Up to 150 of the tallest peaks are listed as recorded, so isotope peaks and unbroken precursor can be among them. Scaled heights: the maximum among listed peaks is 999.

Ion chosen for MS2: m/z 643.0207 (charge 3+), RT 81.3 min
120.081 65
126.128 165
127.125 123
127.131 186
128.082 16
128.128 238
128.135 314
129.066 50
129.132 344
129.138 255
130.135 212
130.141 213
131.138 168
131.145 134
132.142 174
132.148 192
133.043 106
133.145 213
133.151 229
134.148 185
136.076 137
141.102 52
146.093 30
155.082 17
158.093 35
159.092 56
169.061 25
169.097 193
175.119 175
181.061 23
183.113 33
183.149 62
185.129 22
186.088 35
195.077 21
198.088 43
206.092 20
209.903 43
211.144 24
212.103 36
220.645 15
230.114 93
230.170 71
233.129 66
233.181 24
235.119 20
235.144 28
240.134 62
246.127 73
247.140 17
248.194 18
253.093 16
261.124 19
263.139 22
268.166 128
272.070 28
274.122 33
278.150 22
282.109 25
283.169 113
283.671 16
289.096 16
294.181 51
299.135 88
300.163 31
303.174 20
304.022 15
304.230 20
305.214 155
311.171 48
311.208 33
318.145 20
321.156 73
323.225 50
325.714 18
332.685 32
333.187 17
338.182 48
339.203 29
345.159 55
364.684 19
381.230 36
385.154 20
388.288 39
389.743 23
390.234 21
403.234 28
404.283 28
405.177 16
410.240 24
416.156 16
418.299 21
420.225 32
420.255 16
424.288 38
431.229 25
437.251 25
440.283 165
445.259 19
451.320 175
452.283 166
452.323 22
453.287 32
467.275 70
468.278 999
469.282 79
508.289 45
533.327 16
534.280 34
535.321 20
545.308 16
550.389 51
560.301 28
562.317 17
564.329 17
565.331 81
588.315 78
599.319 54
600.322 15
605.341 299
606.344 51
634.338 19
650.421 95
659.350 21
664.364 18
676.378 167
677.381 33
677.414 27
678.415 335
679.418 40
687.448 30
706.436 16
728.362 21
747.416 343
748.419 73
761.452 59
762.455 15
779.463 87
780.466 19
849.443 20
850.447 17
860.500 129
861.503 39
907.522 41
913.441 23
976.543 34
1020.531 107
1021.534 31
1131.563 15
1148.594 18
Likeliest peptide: [TMTpro]-YPITQC[Carbamidomethyl]LAAPAVYR, probability 99%
Mods: a TMTpro tag on the N-terminus and carbamidomethylation on C6
Molecular formula: C82[13C]7H140N20[15N]2O23S
Bonds covered: 13 of 13
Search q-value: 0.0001
Protein match: medium-chain acyl-CoA ligase (Acsm1, A0A0G2K125)
Location: 389-402
Organism: Rattus norvegicus
Neutral mass: 1926.040 Da
Residues the ladder does not order: none
Fragment matches: 126.128 tag reporter, 127.125 tag reporter, 127.131 tag reporter, 128.128 tag reporter, 128.135 tag reporter, 129.132 tag reporter, 129.138 tag reporter, 130.135 tag reporter, 130.141 tag reporter, 131.138 tag reporter, 131.145 tag reporter, 132.142 tag reporter, 132.148 tag reporter, 133.043 imm. C(cam), 133.145 tag reporter, 133.151 tag reporter, 134.148 tag reporter, 136.076 imm. Y, 141.102 internal AP-28, 158.093 y1-17, 169.097 internal AP, 175.119 y1, 183.149 internal PI-28, 185.129 internal LA, 211.144 internal PI, 212.103 internal TQ-18, 230.114 internal TQ, 235.144 internal VY-28, 240.134 internal AAP, 246.127 internal C[Carbamidomethyl]L-28, 263.139 internal VY, 268.166 internal PAV, 274.122 internal C[Carbamidomethyl]L, 289.096 internal QC[Carbamidomethyl], 303.174 y5^2, 305.214 tag ion, 311.171 internal AAPA, 321.156 y2-17, 338.182 y2, 339.203 internal APAV, 345.159 internal C[Carbamidomethyl]LA, 420.225 y3-17, 431.229 internal PAVY, 437.251 y3, 440.283 a1, 468.278 b1, 469.282 b1+i, 508.289 y4, 565.331 b2, 588.315 y5-17, 605.341 y5, 606.344 y5+i, 650.421 a3, 659.350 y6-17, 676.378 y6, 677.381 y6+i, 678.415 b3, 679.418 b3+i, 747.416 y7, 748.419 y7+i, 761.452 b4-18, 762.455 b4-18+i, 779.463 b4, 780.466 b4+i, 860.500 y8, 861.503 y8+i, 907.522 b5, 1020.531 y9, 1021.534 y9+i, 1131.563 y10-17, 1148.594 y10

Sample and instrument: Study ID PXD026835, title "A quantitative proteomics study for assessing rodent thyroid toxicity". Derived from Rattus norvegicus. Recorded for this sample: strain: Wistar (RjHan:WI), male; material: liver; fraction: 2. The digest was prepared with trypsin. Tandem mass spectra were obtained on Q Exactive HF by means of HCD fragmentation.